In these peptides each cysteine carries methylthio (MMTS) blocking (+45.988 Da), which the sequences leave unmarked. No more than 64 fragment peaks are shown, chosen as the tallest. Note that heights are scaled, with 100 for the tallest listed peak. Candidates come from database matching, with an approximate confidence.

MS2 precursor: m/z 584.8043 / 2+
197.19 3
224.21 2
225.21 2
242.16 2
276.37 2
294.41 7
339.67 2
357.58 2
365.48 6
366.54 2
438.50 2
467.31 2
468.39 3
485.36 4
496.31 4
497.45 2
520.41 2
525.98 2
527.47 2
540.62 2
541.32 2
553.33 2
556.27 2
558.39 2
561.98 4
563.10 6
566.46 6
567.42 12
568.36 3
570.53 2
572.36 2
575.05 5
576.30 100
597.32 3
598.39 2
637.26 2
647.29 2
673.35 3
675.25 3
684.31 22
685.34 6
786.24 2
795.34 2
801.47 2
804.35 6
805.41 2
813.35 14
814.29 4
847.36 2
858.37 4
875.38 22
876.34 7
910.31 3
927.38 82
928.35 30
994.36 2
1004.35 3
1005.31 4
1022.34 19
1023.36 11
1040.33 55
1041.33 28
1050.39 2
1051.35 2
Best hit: KINESTMAFK
Estimated probability: 99%
Chemical formula: C51H85N13O16S; Precursor error: -1.5 ppm; Protein's organism: Bemisia tabaci; Order not shown by the fragments: none
Assignments: {"927.38": "y8", "1040.33": "y9", "928.35": "y8 isotope", "1041.33": "y9 isotope", "684.31": "y6", "875.38": "b8", "1022.34": "b9", "813.35": "y7", "1023.36": "b9 isotope", "876.34": "b8 isotope", "804.35": "b7", "685.34": "y6 isotope", "496.31": "y4", "858.37": "b8-NH3", "814.29": "y7 isotope", "485.36": "b4", "597.32": "y5", "468.39": "b4-NH3", "910.31": "y8-NH3", "1004.35": "b9-H2O", "673.35": "b6", "225.21": "b2-NH3", "467.31": "b4-H2O", "242.16": "b2", "572.36": "b5", "795.34": "y7-H2O", "805.41": "b7 isotope", "224.21": "b2-H2O"}

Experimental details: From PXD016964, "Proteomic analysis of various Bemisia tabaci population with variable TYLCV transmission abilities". This one is from Bemisia tabaci. Experimental condition: material: whole adult insects; medium: cotton seedlings. The enzyme used for digestion was trypsin. Data were collected on LTQ Orbitrap Velos. MS2 resolution: low (0.5 m/z tolerance).